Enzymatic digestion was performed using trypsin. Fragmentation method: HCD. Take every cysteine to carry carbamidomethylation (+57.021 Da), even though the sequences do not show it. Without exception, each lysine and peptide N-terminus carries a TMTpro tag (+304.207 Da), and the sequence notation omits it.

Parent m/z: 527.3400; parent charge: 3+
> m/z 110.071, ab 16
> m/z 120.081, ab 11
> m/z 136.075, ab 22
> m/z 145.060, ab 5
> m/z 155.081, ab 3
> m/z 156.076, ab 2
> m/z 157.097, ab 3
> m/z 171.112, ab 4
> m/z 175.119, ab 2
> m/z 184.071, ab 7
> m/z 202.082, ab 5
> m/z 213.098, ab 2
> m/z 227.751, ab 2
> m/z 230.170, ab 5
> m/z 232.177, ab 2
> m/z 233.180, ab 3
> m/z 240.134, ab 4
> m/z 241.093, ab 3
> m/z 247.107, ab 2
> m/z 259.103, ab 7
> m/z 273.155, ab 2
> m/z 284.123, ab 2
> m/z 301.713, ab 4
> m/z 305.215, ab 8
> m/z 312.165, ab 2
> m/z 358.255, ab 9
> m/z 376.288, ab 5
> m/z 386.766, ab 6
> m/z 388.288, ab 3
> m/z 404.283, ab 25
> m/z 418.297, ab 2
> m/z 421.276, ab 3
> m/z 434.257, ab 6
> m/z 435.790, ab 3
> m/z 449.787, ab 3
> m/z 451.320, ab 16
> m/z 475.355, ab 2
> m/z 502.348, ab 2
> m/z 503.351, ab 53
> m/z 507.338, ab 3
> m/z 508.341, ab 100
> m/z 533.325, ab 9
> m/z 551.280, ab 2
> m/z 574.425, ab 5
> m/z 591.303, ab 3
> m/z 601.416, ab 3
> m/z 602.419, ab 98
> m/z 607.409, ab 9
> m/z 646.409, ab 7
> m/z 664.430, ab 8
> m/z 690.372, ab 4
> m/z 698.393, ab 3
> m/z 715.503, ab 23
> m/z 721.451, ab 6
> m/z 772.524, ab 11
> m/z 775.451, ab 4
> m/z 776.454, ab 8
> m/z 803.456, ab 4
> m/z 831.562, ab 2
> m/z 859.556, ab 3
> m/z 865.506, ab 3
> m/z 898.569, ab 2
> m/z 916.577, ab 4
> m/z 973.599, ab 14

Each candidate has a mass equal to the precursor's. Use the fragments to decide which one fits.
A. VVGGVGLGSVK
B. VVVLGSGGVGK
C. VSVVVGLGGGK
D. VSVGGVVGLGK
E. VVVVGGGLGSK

VVVLGSGGVGK, labeled B. Matches (b and y ions) = 3 for A, 14 for B, 3 for C, 3 for D and 4 for E.

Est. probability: 99%
Assigned peaks:
- 145.060: int. GS
- 157.097: int. GV
- 171.112: int. LG
- 184.071: int. GSG-H2O
- 202.082: int. GSG
- 259.103: int. GSGG
- 305.215: cleaved tag
- 376.288: a1
- 404.283: b1
- 451.320: y1
- 475.355: a2
- 503.351: b2
- 508.341: y2
- 574.425: a3
- 602.419: b3
- 607.409: y3
- 664.430: y4
- 715.503: b4
- 721.451: y5
- 772.524: b5
- 831.562: a6
- 859.556: b6
- 865.506: y7
- 898.569: b7-H2O
- 916.577: b7
- 973.599: b8